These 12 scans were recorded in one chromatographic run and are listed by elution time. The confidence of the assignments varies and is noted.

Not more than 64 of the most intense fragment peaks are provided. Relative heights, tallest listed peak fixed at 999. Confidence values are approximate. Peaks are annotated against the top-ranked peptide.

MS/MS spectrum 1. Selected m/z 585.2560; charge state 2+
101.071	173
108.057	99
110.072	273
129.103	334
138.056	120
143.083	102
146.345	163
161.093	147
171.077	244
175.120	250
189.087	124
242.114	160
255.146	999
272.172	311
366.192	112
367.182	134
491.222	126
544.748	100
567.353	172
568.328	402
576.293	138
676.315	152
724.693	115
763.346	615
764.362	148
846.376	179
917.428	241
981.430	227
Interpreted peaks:
- 175.12: y1
- 676.32: y5
- 763.35: y6
- 981.43: y8
- 491.22: y8++
- 189.09: b2
- 917.43: y8-CH4SO
- 171.08: b2-H2O
- 242.11: b3-H2O
- 161.09: a2
First choice: STAM(ox)SSNWNR
Reliability: 0.90
PTMs: oxidation on M4; Formula: C46H72N16O18S; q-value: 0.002

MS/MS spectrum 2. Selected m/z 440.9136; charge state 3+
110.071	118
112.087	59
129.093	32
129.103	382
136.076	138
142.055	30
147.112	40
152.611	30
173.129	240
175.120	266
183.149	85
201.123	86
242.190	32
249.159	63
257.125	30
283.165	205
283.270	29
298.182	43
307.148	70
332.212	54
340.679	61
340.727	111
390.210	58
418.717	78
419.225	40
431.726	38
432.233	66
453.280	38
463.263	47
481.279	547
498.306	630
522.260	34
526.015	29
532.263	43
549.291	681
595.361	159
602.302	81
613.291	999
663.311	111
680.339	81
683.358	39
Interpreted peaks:
- 175.12: y1
- 613.29: y5
- 307.15: y5++
- 242.19: b2
- 498.31: b5
- 595.36: b6
- 298.18: b6++
- 549.29: y5-CH4SO
- 481.28: b5-NH3
- 257.13: internal AAN
- 110.07: imm. H
- 112.09: imm. R-NH3
First choice: KLAANPIPGM(ox)HR
Reliability: 0.90
PTMs: oxidation on M10; Formula: C57H97N19O15S; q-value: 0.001

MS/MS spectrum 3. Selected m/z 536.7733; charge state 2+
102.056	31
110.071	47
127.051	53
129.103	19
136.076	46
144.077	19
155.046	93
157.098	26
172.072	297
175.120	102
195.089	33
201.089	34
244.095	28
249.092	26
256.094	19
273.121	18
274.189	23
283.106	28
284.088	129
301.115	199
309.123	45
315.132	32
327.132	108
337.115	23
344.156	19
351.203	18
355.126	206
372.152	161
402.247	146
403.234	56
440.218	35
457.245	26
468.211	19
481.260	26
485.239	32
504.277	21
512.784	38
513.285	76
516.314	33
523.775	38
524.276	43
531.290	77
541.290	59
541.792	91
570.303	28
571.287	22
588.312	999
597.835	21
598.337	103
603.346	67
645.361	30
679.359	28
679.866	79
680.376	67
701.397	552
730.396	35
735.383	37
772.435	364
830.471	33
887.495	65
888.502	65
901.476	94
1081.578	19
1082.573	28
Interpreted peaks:
- 175.12: y1
- 274.19: y2
- 402.25: y4
- 531.29: y5
- 588.31: y6
- 701.40: y7
- 351.20: y7++
- 772.44: y8
- 901.48: y9
- 172.07: b2
- 301.12: b3
- 372.15: b4
- 485.24: b5
- 513.29: y5-H2O
- 570.30: y6-H2O
- 571.29: y6-NH3
- 155.05: b2-NH3
- 283.11: b3-H2O
- 284.09: b3-NH3
- 355.13: b4-NH3
- 468.21: b5-NH3
- 144.08: a2
- 273.12: a3
- 344.16: a4
- 457.25: a5
- 201.09: internal EA
- 244.10: internal NE
- 315.13: internal NEA
- 102.06: imm. E
First choice: GNEAIGEGAVR
Reliability: 0.99
PTMs: none; Formula: C43H73N15O17; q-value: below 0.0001
Probable co-eluting peptide: M(ox)TYIGHGGKEIVER [z=3] - b2 249.09, y3 403.23, y4 516.31, y5 645.36, y7 830.47, y8 887.50, y10 1081.58

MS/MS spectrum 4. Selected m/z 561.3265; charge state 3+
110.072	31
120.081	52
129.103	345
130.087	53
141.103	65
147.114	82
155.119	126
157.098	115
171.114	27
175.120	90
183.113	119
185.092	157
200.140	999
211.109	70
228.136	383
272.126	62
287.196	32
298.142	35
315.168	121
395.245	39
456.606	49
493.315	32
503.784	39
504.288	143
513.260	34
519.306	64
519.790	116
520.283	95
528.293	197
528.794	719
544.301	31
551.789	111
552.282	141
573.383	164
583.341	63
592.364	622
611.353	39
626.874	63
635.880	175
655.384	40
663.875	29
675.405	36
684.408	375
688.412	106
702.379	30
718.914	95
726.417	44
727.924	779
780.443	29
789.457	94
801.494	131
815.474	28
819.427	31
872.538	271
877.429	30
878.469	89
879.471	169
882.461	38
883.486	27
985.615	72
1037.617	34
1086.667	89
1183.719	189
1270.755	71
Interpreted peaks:
- 147.11: y1
- 573.38: y5
- 287.20: y5++
- 688.41: y6
- 801.49: y7
- 872.54: y8
- 985.62: y9
- 493.32: y9++
- 1086.67: y10
- 1183.72: y11
- 592.36: y11++
- 1270.76: y12
- 635.88: y12++
- 684.41: y13++
- 456.61: y13+++
- 727.92: y14++
- 228.14: b2
- 315.17: b3
- 129.10: y1-H2O
- 130.09: y1-NH3
- 626.87: y12-H2O++
- 675.41: y13-H2O++
- 718.91: y14-H2O++
- 211.11: b2-NH3
- 298.14: b3-NH3
- 200.14: a2
- 157.10: internal SP-CO
- 185.09: internal SP
- 272.13: internal SPS
First choice: NISPSPTLAIDARAKK
Reliability: 0.99
PTMs: none; Formula: C73H128N22O23; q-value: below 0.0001

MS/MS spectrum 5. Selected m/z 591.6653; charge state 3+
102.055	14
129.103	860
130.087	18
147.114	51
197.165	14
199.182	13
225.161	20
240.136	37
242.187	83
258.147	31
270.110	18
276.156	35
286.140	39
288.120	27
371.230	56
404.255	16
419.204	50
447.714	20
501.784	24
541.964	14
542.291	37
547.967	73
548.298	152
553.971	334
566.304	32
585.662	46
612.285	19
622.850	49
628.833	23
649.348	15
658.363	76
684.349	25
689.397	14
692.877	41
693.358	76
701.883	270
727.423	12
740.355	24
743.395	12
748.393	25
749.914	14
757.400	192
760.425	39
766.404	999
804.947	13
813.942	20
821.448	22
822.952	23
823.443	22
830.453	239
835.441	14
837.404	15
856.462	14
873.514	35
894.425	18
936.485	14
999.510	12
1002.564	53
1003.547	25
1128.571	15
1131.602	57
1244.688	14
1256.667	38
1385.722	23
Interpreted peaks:
- 147.11: y1
- 276.16: y2
- 404.26: y3
- 689.40: y5
- 873.51: y7
- 1002.56: y8
- 501.78: y8++
- 1131.60: y9
- 566.30: y9++
- 1244.69: y10
- 622.85: y10++
- 658.36: y11++
- 701.88: y12++
- 766.40: y13++
- 830.45: y14++
- 553.97: y14+++
- 242.19: b2
- 371.23: b3
- 813.94: b14++
- 129.10: y1-H2O
- 130.09: y1-NH3
- 258.15: y2-H2O
- 1385.72: y12-NH3
- 692.88: y12-H2O++
- 757.40: y13-H2O++
- 821.45: y14-H2O++
- 225.16: b2-NH3
- 585.66: parent-H2O+++
- 102.06: imm. E
First choice: IKESALEEIAREKEK
Reliability: 0.99
PTMs: none; Formula: C76H133N21O27; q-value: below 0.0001
Probable co-eluting peptide: TADHIIDIGPGAGEHGGR [z=3] - b3 288.12, y6 612.29, y9 837.40, y10 894.43, b9 936.49

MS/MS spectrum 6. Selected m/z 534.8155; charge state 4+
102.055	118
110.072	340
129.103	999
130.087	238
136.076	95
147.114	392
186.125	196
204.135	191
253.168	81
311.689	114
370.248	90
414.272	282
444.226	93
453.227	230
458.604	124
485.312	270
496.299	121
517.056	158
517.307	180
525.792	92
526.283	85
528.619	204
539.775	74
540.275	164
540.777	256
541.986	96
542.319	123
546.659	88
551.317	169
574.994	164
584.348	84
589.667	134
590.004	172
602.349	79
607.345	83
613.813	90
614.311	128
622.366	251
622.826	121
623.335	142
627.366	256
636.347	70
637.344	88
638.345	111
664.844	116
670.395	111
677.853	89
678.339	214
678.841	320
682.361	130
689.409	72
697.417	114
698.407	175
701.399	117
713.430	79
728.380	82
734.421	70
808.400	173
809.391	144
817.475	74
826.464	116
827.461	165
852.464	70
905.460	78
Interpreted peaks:
- 147.11: y1
- 204.14: y2
- 414.27: y4
- 485.31: y5
- 622.37: y6
- 311.69: y6++
- 546.66: y15+++
- 589.67: y16+++
- 627.37: y17+++
- 517.06: y19++++
- 370.25: b4
- 701.40: b13++
- 826.46: b15++
- 551.32: b15+++
- 574.99: b16+++
- 607.35: b17+++
- 129.10: y1-H2O
- 130.09: y1-NH3
- 186.13: y2-H2O
- 636.35: b12-NH3++
- 817.48: b15-H2O++
- 102.06: imm. E
- 110.07: imm. H
- 136.08: imm. Y
- 517.31: y19++++ M+1
- 590.00: y16+++ M+1
First choice: AGKIEYRVDKAGIIHAPIGK
Reliability: 0.99
PTMs: none; Formula: C97H162N28O26; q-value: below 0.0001

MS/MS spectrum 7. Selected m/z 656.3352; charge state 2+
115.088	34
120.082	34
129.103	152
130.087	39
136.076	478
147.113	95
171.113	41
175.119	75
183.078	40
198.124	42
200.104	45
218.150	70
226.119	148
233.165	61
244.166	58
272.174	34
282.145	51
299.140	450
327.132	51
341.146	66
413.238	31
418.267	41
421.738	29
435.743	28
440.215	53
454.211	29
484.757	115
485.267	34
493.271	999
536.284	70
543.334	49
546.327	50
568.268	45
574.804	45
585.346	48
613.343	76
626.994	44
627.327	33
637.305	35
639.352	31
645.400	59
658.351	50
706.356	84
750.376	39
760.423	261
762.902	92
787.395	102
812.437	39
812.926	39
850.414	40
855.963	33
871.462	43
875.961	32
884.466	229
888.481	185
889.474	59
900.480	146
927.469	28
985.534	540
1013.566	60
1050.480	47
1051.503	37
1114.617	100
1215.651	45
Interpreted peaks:
- 147.11: y1
- 218.15: y2
- 418.27: y4
- 546.33: y5
- 645.40: y6
- 760.42: y7
- 888.48: y8
- 985.53: y9
- 493.27: y9++
- 574.80: y10++
- 327.13: b2
- 129.10: y1-H2O
- 130.09: y1-NH3
- 871.46: y8-NH3
- 435.74: y8-H2O++
- 484.76: y9-NH3++
- 299.14: a2
- 198.12: internal PQ-CO
- 226.12: internal PQ
- 341.15: internal PQD
- 440.22: internal PQDV
- 136.08: imm. Y
First choice: YYPQDVQSIAK
Reliability: 0.99
PTMs: none; Formula: C60H90N14O19; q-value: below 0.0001

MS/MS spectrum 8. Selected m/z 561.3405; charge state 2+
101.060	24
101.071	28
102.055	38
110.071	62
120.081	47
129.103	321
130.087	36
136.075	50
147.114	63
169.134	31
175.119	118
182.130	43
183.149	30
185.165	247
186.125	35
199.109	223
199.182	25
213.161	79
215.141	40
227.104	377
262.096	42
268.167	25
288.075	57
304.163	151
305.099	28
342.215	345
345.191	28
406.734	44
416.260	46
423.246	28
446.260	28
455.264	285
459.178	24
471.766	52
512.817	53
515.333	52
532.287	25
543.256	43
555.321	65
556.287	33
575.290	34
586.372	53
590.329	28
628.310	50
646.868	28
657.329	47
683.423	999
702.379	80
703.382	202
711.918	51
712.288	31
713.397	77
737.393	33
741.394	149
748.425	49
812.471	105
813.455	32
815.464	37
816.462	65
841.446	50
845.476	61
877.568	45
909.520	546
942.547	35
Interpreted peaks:
- 175.12: y1
- 416.26: y3
- 515.33: y4
- 586.37: y5
- 683.42: y6
- 342.22: y6++
- 812.47: y7
- 406.73: y7++
- 909.52: y8
- 455.26: y8++
- 213.16: b2
- 446.26: y8-H2O++
- 185.17: a2
- 199.11: internal PE-CO
- 227.10: internal PE
- 268.17: internal PAV
- 101.07: imm. Q
- 102.06: imm. E
First choice: VLPEPAVIQR
Reliability: 0.99
PTMs: none; Formula: C51H88N14O14; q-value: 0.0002

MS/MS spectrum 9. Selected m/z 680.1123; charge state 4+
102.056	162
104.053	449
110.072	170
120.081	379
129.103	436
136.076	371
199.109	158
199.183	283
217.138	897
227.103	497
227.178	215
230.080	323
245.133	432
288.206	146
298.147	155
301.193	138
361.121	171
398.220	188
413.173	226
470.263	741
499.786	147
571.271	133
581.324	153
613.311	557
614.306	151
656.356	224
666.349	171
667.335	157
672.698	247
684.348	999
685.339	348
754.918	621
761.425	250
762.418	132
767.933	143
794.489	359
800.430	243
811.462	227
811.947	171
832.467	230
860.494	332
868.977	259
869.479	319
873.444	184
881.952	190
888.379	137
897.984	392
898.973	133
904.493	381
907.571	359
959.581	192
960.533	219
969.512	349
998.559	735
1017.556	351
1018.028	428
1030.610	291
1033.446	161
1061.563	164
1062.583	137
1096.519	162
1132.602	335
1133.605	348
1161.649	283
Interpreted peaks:
- 301.19: y3
- 860.49: y8
- 1030.61: y10
- 1161.65: y11
- 581.32: y11++
- 754.92: y14++
- 811.46: y15++
- 868.98: y16++
- 904.49: y17++
- 1017.56: y19++
- 398.22: b3
- 613.31: b5
- 684.35: b6
- 1096.52: b10
- 129.10: y1-H2O
- 666.35: b6-H2O
- 667.34: b6-NH3
- 656.36: a6
- 413.17: internal PEAD
- 102.06: imm. E
- 104.05: imm. M
- 110.07: imm. H
- 120.08: imm. F
- 869.48: y16++ M+1
First choice: HFITNAPEADIFTVMAVTDKSKGPK
Reliability: 0.90
PTMs: none; Formula: C122H193N31O37S; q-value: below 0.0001

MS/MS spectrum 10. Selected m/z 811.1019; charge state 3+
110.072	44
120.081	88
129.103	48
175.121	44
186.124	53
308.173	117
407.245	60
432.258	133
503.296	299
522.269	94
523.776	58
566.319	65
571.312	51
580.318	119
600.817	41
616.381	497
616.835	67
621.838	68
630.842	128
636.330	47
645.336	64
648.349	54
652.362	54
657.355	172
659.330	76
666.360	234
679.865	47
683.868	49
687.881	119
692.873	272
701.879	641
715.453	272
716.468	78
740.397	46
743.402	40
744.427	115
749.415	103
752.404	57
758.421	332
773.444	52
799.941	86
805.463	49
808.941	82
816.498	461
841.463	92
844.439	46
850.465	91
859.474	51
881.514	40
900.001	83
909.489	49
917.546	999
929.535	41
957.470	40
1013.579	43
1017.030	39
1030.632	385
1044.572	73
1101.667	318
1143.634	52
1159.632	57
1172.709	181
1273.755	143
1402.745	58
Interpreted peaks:
- 773.44: y6
- 929.54: y8
- 1044.57: y9
- 1143.63: y10
- 1017.03: y19++
- 957.47: b10
- 129.10: y1-H2O
- 657.36: y5-NH3
- 186.12: a2
- 110.07: imm. H
- 120.08: imm. F
First choice: NVGKGGDDTLFALVDGVVSFHRK
Reliability: 0.90
PTMs: none; Formula: C108H171N31O33; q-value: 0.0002

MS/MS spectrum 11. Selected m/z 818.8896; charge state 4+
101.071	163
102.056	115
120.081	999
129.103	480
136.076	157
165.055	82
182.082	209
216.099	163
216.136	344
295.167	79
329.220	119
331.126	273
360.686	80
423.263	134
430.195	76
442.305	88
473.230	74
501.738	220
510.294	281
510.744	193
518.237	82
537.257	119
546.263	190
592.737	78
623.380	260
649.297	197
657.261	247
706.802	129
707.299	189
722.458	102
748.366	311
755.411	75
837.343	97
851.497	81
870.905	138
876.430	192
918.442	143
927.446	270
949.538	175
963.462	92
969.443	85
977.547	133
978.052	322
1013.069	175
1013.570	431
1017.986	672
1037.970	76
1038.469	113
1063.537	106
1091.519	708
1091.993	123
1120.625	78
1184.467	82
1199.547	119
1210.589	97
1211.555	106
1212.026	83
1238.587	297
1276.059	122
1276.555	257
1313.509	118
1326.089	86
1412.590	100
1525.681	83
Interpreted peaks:
- 182.08: y1
- 295.17: y2
- 423.26: y3
- 510.29: y4
- 623.38: y5
- 722.46: y6
- 851.50: y7
- 1017.99: y18++
- 918.44: y25+++
- 649.30: b5
- 748.37: b6
- 876.43: b7
- 963.46: b8
- 510.74: b9++
- 1091.52: b10
- 546.26: b10++
- 1238.59: b11
- 1037.97: b19++
- 1276.06: b23++
- 473.23: b8-H2O++
- 501.74: b9-H2O++
- 537.26: b10-H2O++
- 1210.59: a11
- 216.10: internal QS
- 216.14: internal SK
- 329.22: internal LSK
- 442.31: internal LSKL
- 518.24: internal PGPEH
- 101.07: imm. Q
- 102.06: imm. E
- 120.08: imm. F
- 136.08: imm. Y
- 1038.47: b19++ M+1
- 1276.56: b23++ M+1
First choice: AYREEVQSGAFPGPEHGFDMSEEVLSKLY
Reliability: 0.99
PTMs: none; Formula: C146H214N36O48S; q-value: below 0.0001

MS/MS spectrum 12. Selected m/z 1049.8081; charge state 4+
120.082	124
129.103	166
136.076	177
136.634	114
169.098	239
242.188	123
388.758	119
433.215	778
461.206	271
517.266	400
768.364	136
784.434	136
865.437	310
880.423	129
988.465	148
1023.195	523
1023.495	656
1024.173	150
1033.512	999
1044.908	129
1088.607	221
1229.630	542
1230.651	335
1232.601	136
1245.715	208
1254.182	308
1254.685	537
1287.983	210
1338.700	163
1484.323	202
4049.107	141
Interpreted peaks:
- 768.36: y6
- 865.44: y7
- 433.22: y7++
- 1033.51: y9
- 517.27: y9++
- 1229.63: y11
- 242.19: b2
- 1088.61: b20++
- 1254.18: b23++
- 169.10: internal PA
- 461.21: internal PAYE
- 120.08: imm. F
- 136.08: imm. Y
- 1254.69: b23++ M+1
First choice: LKTPSGKIEFVSSLLEKNGFPSFPAYEPVPAPPEGYFR
Reliability: 0.60

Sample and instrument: The sample was prepared from Desulfofundulus sp. TPOSR. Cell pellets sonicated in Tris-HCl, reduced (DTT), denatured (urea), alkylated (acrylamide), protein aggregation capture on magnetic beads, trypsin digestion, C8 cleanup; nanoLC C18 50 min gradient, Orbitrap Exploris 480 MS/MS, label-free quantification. Recorded for this sample: strain: TPOSR (DSM 110707); genome: GCF_011393055.1; material: cells; treatment: lactate (20 mM) as electron donor; time: mid-exponential phase. The proteins underwent trypsin digestion. Acquired on Orbitrap Exploris 480 with HCD.